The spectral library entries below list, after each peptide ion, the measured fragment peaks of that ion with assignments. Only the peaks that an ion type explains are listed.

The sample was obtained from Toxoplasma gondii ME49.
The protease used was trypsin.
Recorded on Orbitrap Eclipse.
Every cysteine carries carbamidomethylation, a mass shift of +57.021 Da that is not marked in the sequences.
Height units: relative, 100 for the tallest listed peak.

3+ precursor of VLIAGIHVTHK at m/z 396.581
<pre>
[86.0960,100] immonium L/I
[110.0708,29] immonium H
[129.1019,23] y1-H2O
[130.0859,15] y1-NH3
[147.1128,22] y1
[157.1335,20] int(IA-CO)
[185.1284,15] int(IA)
[185.1650,85] a2
[199.1808,32] int(LI-CO)
[213.1602,21] b2
[227.1757,10] int(LI)
[237.1350,10] int(HV)
[239.1144,17] int(TH)
[242.1506,28] int(IAG)
[266.1617,14] y2-H2O
[284.1726,14] y2
[302.1725,19] y5-H2O++
[308.1729,14] int(GIH)
[311.1786,17] y5++
[338.1841,10] int(HVT)
[367.2106,11] y3-H2O
[379.2105,13] int(AGIH)
[385.2215,29] y3
[422.7456,17] y8-H2O++
[431.7509,41] y8++
[484.2917,20] y4
[488.2941,11] y9++
[603.3398,13] y5-H2O
[621.3513,42] y5
[791.4578,28] y7
[862.4963,49] y8
</pre>
Estimated confidence: near certain

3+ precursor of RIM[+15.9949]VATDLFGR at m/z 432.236
<pre>
[120.0805,100] immonium F
[175.1189,15] y1
[189.0868,14] int(TD-CO)
[209.1175,14] b3++
[217.0819,10] int(TD)
[232.1406,10] y2
[270.1931,11] b2
[379.2099,28] y3
[417.2288,25] b3
[488.3031,19] a4
[492.2940,21] y4
[516.2983,22] b4
[569.3224,12] b5-H2O
[587.3332,6] b5
[607.3218,16] y5
[708.3697,18] y6
[739.4128,8] b7-CH4SO
[761.3939,6] y7-H2O
[803.4136,11] b7
</pre>
Estimated confidence: near certain

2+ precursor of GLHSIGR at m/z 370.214
<pre>
[86.0963,30] immonium L/I
[110.0709,100] immonium H
[112.0869,4] immonium R-NH3
[143.1180,28] a2
[158.0922,8] y1-NH3
[171.1129,3] b2
[173.1285,9] int(SI-CO)
[175.1190,15] y1
[201.1230,3] int(SI)
[215.1140,12] y2-NH3
[225.0981,10] int(HS)
[232.1405,7] y2
[251.1497,3] int(LH)
[276.1564,27] y5-H2O++
[285.1615,47] y5++
[290.1612,16] b3-H2O
[308.1721,6] b3
[345.2250,12] y3
[395.2030,3] b4
[414.2451,3] y4-H2O
[415.2318,3] y4-NH3
[432.2564,87] y4
[551.3044,3] y5-H2O
[569.3151,27] y5
</pre>
Estimated confidence: near certain